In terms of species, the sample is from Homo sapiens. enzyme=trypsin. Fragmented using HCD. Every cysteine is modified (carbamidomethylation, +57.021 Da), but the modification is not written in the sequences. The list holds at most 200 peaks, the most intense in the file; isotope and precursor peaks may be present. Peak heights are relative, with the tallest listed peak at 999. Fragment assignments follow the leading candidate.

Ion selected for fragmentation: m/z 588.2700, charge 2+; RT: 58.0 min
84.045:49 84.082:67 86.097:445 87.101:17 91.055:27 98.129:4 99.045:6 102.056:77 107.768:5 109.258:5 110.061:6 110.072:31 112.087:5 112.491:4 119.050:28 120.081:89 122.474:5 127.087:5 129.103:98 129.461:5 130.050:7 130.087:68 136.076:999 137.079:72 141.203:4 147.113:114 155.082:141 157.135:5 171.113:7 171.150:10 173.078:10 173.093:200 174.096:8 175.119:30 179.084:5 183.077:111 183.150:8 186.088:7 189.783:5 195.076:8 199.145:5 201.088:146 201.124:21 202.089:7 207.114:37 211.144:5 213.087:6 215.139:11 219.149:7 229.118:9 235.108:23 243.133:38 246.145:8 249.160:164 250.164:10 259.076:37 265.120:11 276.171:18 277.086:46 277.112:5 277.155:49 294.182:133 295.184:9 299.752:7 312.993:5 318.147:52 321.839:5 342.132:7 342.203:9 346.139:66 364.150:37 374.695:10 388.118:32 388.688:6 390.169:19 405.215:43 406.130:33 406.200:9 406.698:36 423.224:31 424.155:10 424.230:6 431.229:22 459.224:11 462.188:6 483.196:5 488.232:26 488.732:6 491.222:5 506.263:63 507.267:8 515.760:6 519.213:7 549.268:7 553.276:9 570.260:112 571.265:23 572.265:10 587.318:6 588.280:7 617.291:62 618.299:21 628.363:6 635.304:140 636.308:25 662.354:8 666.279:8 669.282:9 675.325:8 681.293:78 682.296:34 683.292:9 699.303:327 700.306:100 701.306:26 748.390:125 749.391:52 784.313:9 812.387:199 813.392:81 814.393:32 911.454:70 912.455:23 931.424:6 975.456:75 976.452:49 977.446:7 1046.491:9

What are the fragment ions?
147.11: y_1 +K | 294.18: y_2 +F | 423.22: y_3 +E | 570.26: y_4 +M(ox) | 699.30: y_5 +E | 812.39: y_6 +L | 406.70: y_6 2+ | 975.46: y_7 +Y | 488.23: y_7 2+ | 1046.49: y_8 +A | 201.09: b_2 +EA | 364.15: b_3 +Y | 129.10: y_1-H2O | 130.09: y_1-NH3 | 276.17: y_2-H2O | 277.16: y_2-NH3 | 405.22: y_3-H2O | 406.20: y_3-NH3 | 506.26: y_4-CH4SO | 635.30: y_5-CH4SO | 681.29: y_5-H2O | 748.39: y_6-CH4SO | 374.70: y_6-CH4SO 2+ | 911.45: y_7-CH4SO | 183.08: b_2-H2O | 346.14: b_3-H2O | 459.22: b_4-H2O | 102.06: a_1 | 173.09: a_2 | 207.11: int(AY-CO) | 215.14: int(LE-CO) | 235.11: int(AY) | 243.13: int(LE) | 259.08: int(EM(ox)-H2O) | 277.09: int(EM(ox)) | 388.12: int(EM(ox)E-H2O) | 390.17: int(LEM(ox)) | 406.13: int(EM(ox)E) | 424.16: int(M(ox)EF) | 519.21: int(LEM(ox)E) | 84.05: imm(E-H2O) | 84.08: imm(K-NH3) | 86.10: imm(L/I) | 120.08: imm(F) | 136.08: imm(Y) | 87.10: imm(L/I) iso1 | 137.08: imm(Y) iso1 | 174.10: a_2 iso1 | 202.09: b_2 iso1 | 295.18: y_2 iso1 | 424.23: y_3 iso1 | 488.73: y_7 2+ iso1 | 507.27: y_4-CH4SO iso1 | 571.27: y_4 iso1 | 572.27: y_4 iso2 | 636.31: y_5-CH4SO iso1 | 682.30: y_5-H2O iso1 | 700.31: y_5 iso1 | 701.31: y_5 iso2 | 749.39: y_6-CH4SO iso1 | 813.39: y_6 iso1 | 814.39: y_6 iso2 | 912.46: y_7-CH4SO iso1 | 976.45: y_7 iso1

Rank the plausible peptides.
EAYLEM(ox)EFK
Probability correct: 0.99
Other contenders: none

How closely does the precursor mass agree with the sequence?
Calculated m/z 588.2681 implies an error of +3.2 ppm.

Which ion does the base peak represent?
m/z 136.076 is assigned as imm(Y), that is, the immonium ion of tyrosine.